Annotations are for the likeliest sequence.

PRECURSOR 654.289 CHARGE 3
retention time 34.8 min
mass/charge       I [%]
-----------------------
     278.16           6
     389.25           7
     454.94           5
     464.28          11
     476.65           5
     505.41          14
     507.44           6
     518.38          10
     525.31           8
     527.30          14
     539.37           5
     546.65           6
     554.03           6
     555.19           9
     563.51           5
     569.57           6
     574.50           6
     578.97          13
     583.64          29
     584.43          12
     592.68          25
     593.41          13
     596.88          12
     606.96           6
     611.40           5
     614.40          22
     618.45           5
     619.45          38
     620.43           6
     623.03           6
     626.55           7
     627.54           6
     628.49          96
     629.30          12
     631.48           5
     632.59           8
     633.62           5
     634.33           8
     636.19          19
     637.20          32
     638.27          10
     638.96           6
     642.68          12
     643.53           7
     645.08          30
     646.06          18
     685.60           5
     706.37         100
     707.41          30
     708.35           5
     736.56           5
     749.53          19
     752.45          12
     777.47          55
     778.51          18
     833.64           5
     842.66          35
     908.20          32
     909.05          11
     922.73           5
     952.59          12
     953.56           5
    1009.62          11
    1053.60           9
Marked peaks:
  278.16 y2
  464.28 y4
  706.37 y7
  777.47 y8
  454.94 y9++
  1009.62 y10
  505.41 y10++
  555.19 y11++
  583.64 y12++
  952.59 b8
  1053.60 b9
  527.30 b9++
  628.49 b11++
  685.60 b13++
  749.53 b14++
  842.66 b16++
  908.20 b17++
  631.48 y6-H2O
  518.38 b9-H2O++
  619.45 b11-H2O++
  707.41 y7 iso1
  778.51 y8 iso1
  953.56 b8 iso1
Proposed sequence: TMRDEYGVTMAGGQGEMK, high
Elemental formula: C79H129N23O29S3
Theoretical neutral mass: 1959.8489 Da
Share of listed intensity explained: 58%
Cleavages seen: 10 of 17
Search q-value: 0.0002
Measured neutral mass: 1959.845 Da
Order not shown by the fragments: T1-Y6, G15-E16

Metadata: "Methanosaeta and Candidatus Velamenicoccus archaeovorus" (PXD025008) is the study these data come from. Experimental condition: run type: fraction series; organism: Methanosaeta and Candidatus Velamenicoccus archaeovorus (enrichment culture); material: cells; medium: methanogenic medium with limonene as carbon source; extract: 10 000 S pellet (10kS cells); fraction: gel slice 01. Proteins were subjected to digestion with trypsin. Fragmentation by CID; spectra measured on LTQ Orbitrap Velos. MS2 resolution: low (0.5 m/z tolerance).